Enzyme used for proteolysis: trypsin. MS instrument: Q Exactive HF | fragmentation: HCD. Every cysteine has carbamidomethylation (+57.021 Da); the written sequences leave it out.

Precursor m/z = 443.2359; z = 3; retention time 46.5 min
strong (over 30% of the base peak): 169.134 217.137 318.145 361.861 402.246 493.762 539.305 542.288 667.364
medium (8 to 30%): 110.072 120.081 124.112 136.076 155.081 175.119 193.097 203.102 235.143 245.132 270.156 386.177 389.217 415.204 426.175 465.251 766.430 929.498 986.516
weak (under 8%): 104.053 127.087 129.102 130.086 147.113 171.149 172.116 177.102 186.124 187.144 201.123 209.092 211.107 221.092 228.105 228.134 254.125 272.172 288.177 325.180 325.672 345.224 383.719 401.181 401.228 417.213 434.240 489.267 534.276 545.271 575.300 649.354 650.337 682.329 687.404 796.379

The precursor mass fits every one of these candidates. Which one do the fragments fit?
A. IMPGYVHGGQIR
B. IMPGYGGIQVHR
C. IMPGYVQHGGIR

C, which is IMPGYVQHGGIR. The number of matched b and y ions is 10 for A, 11 for B and 14 for C.

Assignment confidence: 99%
Ions assigned: 104.053 = imm M, 110.072 = imm H, 127.087 = internal-PG-CO, 136.076 = imm Y, 155.081 = internal-PG, 175.119 = y1+, 193.097 = internal-GY-CO, 217.137 = a2+, 221.092 = internal-GY, 228.134 = internal-VQ, 245.132 = b2+, 270.156 = y5++, 318.145 = internal-PGY, 325.672 = y6-NH3++, 345.224 = y3+, 361.861 = y10+++, 383.719 = y7++, 402.246 = y4+, 417.213 = internal-PGYV, 465.251 = y8++, 493.762 = y9++, 539.305 = y5+, 542.288 = y10++, 545.271 = internal-PGYVQ, 650.337 = y6-NH3+, 667.364 = y6+, 682.329 = internal-PGYVQH, 766.430 = y7+, 929.498 = y8+, 986.516 = y9+